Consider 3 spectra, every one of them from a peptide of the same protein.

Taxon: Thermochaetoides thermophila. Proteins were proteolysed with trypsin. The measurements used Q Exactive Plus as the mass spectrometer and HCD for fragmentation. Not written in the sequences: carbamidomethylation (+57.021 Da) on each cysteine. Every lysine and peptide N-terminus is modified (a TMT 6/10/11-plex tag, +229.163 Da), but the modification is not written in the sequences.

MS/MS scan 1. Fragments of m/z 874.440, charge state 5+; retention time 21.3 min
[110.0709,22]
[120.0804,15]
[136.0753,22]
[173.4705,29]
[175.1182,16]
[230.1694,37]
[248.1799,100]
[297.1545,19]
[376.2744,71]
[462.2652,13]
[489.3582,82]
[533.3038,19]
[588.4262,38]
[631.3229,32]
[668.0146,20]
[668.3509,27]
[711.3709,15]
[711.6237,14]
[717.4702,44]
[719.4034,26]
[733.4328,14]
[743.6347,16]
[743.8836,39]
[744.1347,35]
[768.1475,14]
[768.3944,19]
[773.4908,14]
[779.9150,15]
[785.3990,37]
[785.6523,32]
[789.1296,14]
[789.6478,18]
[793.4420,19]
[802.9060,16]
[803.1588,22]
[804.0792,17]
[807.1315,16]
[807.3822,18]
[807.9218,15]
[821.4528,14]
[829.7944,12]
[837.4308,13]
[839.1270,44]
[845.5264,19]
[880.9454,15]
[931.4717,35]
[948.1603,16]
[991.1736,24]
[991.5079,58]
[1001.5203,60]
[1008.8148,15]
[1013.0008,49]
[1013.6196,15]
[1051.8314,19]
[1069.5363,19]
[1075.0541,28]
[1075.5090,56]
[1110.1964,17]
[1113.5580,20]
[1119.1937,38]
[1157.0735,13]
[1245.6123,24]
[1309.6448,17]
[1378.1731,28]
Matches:
#1 KADKYGDEYEDFPEDQHPGDEAMPAQEVLK, 0.99
Annotation:
376.2744	y1
489.3582	y2
588.4262	y3
717.4702	y4
845.5264	y5
1013.6196	y7
773.4908	b3
733.4328	b7^2+
1001.5203	b11^2+
668.0146	b11^3+
1075.0541	b12^2+
1245.6123	b15^2+
1309.6448	b16^2+
1378.1731	b17^2+
1008.8148	b20^3+
1051.8314	b21^3+
1075.5090	b22^3+
1119.1937	b23^3+
931.4717	y15-NH3^2+
297.1545	int PAQ
110.0709	H immonium
120.0804	F immonium
136.0753	Y immonium
230.1694	whole tag
668.3509	b11^3+ isotope

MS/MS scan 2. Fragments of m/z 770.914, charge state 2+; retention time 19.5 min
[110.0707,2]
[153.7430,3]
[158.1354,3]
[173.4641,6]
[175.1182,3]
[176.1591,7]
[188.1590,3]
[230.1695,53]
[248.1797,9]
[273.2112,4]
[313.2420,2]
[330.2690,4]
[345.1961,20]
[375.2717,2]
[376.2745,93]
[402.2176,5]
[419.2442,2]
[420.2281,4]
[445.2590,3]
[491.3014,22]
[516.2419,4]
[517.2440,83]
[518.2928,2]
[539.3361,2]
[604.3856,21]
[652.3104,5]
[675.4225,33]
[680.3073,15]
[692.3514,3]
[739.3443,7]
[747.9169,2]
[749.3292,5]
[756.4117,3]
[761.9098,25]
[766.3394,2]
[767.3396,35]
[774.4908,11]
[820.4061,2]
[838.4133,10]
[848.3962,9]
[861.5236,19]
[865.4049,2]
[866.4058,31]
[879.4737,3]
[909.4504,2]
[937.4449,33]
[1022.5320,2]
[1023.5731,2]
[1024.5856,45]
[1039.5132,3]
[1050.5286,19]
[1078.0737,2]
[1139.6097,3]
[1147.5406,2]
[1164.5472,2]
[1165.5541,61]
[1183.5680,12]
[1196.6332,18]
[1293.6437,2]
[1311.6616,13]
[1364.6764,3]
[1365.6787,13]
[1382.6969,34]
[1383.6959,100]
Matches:
#1 DGDYSVALDK, 0.99
Annotation:
376.2745	y1
491.3014	y2
604.3856	y3
675.4225	y4
774.4908	y5
861.5236	y6
1024.5856	y7
1139.6097	y8
1196.6332	y9
345.1961	b1
402.2176	b2
517.2440	b3
680.3073	b4
767.3396	b5
866.4058	b6
937.4449	b7
1050.5286	b8
1165.5541	b9
749.3292	b5-H2O
848.3962	b6-H2O
1147.5406	b9-H2O
652.3104	a4
739.3443	a5
838.4133	a6
909.4504	a7
1022.5320	a8
761.9098	parent-H2O^2+
230.1695	whole tag

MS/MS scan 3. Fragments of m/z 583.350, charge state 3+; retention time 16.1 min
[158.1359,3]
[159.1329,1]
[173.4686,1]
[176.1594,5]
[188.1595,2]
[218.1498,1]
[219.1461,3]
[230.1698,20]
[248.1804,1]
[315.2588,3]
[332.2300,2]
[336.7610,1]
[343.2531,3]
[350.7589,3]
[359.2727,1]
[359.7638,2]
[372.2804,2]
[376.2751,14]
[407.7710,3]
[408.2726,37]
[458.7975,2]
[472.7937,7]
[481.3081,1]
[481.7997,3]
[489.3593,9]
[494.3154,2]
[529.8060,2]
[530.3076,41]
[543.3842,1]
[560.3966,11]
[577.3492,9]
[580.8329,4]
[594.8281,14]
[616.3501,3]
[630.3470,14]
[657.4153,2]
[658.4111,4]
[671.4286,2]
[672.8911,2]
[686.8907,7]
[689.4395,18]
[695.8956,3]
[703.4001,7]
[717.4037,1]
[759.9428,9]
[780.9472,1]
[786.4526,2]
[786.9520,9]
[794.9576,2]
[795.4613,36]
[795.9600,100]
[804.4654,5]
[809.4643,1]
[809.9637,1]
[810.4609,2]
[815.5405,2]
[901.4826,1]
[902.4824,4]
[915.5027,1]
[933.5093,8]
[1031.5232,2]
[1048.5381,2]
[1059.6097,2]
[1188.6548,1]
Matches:
#1 LKDEDEALK, 0.99
Annotation:
376.2751	y1
489.3593	y2
560.3966	y3
689.4395	y4
804.4654	y5
933.5093	y6
1048.5381	y7
703.4001	y8^2+
343.2531	b1
350.7589	b2^2+
815.5405	b3
408.2726	b3^2+
472.7937	b4^2+
1059.6097	b5
530.3076	b5^2+
1188.6548	b6
594.8281	b6^2+
630.3470	b7^2+
686.8907	b8^2+
671.4286	y4-H2O
786.4526	y5-H2O
915.5027	y6-H2O
315.2588	a1
577.3492	parent-H2O^3+
230.1698	whole tag

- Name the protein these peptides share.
  peptidylprolyl isomerase (CTHT_0046150, G0S9J9, Chaetomium thermophilum).

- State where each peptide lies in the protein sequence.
  KADKYGDEYEDFPEDQHPGDEAMPAQEVLK (197-226), DGDYSVALDK (241-250), LKDEDEALK (331-339).

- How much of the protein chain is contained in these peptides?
  13% (49 of 382 residues).